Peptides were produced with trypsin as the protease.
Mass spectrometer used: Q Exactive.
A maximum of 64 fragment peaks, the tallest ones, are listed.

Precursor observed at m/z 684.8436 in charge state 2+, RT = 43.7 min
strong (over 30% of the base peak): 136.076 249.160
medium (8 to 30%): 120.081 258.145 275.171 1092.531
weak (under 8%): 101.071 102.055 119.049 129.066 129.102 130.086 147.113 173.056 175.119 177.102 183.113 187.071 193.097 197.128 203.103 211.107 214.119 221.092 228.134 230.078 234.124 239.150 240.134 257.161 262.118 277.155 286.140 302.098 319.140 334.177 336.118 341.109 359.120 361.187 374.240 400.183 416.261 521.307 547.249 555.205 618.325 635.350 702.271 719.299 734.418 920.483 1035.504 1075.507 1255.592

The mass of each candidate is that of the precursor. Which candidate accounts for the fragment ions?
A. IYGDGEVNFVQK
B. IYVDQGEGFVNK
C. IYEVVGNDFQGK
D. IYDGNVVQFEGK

The peptide is IYGDGEVNFVQK (A). In terms of matched b and y ions, the counts are 12 for A, 4 for B, 4 for C and 5 for D.

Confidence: 0.99
Fragment annotation: 147.11 = y1, 275.17 = y2, 374.24 = y3, 521.31 = y4, 635.35 = y5, 734.42 = y6, 920.48 = y8, 1035.50 = y9, 1092.53 = y10, 1255.59 = y11, 277.16 = b2, 334.18 = b3, 129.10 = y1-H2O, 130.09 = y1-NH3, 257.16 = y2-H2O, 258.15 = y2-NH3, 618.33 = y5-NH3, 1075.51 = y10-NH3, 249.16 = a2, 173.06 = int GD, 187.07 = int GE, 193.10 = int YG-CO, 214.12 = int VN, 221.09 = int YG, 228.13 = int VQ, 230.08 = int GDG, 234.12 = int NF-CO, 262.12 = int NF, 286.14 = int GEV, 302.10 = int DGE, 336.12 = int YGD, 359.12 = int GDGE, 361.19 = int VNF, 400.18 = int GEVN, 101.07 = Imm-Q, 102.06 = Imm-E, 120.08 = Imm-F, 136.08 = Imm-Y